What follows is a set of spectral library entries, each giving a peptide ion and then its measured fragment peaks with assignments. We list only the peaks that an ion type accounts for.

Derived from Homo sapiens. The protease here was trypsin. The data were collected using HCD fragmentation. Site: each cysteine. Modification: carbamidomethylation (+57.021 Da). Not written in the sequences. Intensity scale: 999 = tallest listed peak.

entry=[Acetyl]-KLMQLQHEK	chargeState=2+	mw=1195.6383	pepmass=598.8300
m/z|相対強度|帰属
256.202|999|a2
913.455|933|y7
284.197|343|b2
413.216|296|y3
654.359|222|y5
1026.540|214|y8
765.393|183|y6-NH3
415.237|169|b3
541.272|129|y4
524.248|68|y4-NH3
267.108|66|HE internal
143.118|66|a1
523.264|55|y4-H2O
258.145|52|y2-H2O
590.317|49|p-NH3++
267.170|41|b2-NH3
260.106|37|MQ internal
276.155|36|y2
242.151|36|QL internal
249.098|36|HE-H2O internal
110.071|35|imm. H
782.420|33|y6
129.102|22|y1-H2O
147.113|21|y1
$$$$
Conf.: 0.90

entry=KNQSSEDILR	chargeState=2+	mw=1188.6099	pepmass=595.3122
m/z|相対強度|帰属
1061.521|999|y9
819.422|680|y7
401.287|653|y3
175.119|394|y1
947.480|386|y8
930.453|350|y8-NH3
732.389|320|y6
226.119|252|b2-NH3
1044.505|245|y9-NH3
516.314|193|y4
929.471|154|y8-H2O
288.203|120|y2
586.804|109|p-NH3++
243.145|107|b2
243.109|60|NQ internal
354.178|56|b3-NH3
645.358|51|y5
271.177|46|y2-NH3
353.194|46|b3-H2O
158.092|30|y1-NH3
$$$$
Conf.: 0.99

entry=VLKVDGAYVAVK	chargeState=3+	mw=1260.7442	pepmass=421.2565
m/z|相対強度|帰属
129.103|999|y1-H2O
136.076|935|imm. Y
416.289|809|y4
317.219|587|y3
147.113|557|y1
185.166|554|a2
921.504|434|y9
579.353|379|y5
683.411|315|b7
130.087|255|y1-NH3
143.119|241|VA-CO internal
246.182|237|y2
242.187|214|LK internal
171.113|208|VA internal
822.438|190|y8
235.144|162|YV-CO internal
213.161|157|b2
707.413|139|y7
334.178|131|AYV internal
456.282|68|LKVD internal
343.200|55|KVD internal
341.257|51|b3
846.480|50|b8
263.142|48|YV internal
665.402|43|b7-H2O
129.066|42|GA internal
228.171|41|y2-H2O
400.222|36|KVDG internal
$$$$
Conf.: 0.99